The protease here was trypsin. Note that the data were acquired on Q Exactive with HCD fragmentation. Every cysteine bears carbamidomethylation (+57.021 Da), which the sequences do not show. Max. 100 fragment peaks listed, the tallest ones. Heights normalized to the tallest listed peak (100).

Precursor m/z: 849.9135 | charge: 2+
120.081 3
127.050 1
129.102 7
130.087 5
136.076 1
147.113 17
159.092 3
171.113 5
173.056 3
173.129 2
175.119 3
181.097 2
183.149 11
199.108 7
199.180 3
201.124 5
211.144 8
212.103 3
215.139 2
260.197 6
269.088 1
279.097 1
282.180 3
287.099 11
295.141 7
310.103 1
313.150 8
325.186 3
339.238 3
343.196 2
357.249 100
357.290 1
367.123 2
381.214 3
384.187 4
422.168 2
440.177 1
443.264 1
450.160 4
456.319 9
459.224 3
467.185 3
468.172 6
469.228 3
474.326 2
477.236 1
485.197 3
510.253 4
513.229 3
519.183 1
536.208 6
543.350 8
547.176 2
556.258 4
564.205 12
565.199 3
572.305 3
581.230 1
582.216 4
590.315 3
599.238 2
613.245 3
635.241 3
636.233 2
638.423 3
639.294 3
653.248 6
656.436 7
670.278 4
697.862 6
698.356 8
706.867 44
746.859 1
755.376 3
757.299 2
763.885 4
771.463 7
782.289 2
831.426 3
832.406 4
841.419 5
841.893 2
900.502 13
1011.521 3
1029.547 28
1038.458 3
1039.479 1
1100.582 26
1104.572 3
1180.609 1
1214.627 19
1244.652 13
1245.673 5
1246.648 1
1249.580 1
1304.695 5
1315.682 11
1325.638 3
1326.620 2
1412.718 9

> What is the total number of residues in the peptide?
Its length is 16 residues.

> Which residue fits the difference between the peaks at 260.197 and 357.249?
The gap amounts to 97.052; the matching residue is proline (P) at residue mass 97.053.

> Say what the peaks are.
129.102 = y1-H2O, 130.087 = y1-NH3, 147.113 = y1, 171.113 = PT-CO internal, 173.056 = b2, 173.129 = LS-CO internal, 181.097 = PT-H2O internal, 183.149 = PI-CO internal, 199.108 = PT internal, 201.124 = LS internal, 211.144 = PI internal, 212.103 = NP internal, 260.197 = y2, 269.088 = b3-H2O, 287.099 = b3, 295.141 = NPT-H2O internal, 313.150 = NPT internal, 339.238 = y3-H2O, 357.249 = y3, 367.123 = b4-NH3, 384.187 = PTNA internal, 456.319 = y4, 467.185 = b5-H2O, 468.172 = b5-NH3, 485.197 = b5, 513.229 = PTNAE internal, 543.350 = y5, 581.230 = b6-H2O, 582.216 = b6-NH3, 599.238 = b6, 638.423 = y6-H2O, 653.248 = b7-NH3, 656.436 = y6, 670.278 = b7, 697.862 = y13-H2O++, 698.356 = y13-NH3++, 706.867 = y13++, 755.376 = y14-NH3++, 763.885 = y14++, 771.463 = y7, 782.289 = b8-NH3, 900.502 = y8, 1029.547 = y9, 1100.582 = y10, 1214.627 = y11, 1315.682 = y12, 1412.718 = y13

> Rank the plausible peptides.
1. GDNPTNAEEDLSVPIK - confident

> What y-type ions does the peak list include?
y1, y2, y3, y4, y5, y6, y7, y8, y9, y10, y11, y12, y13 and y14.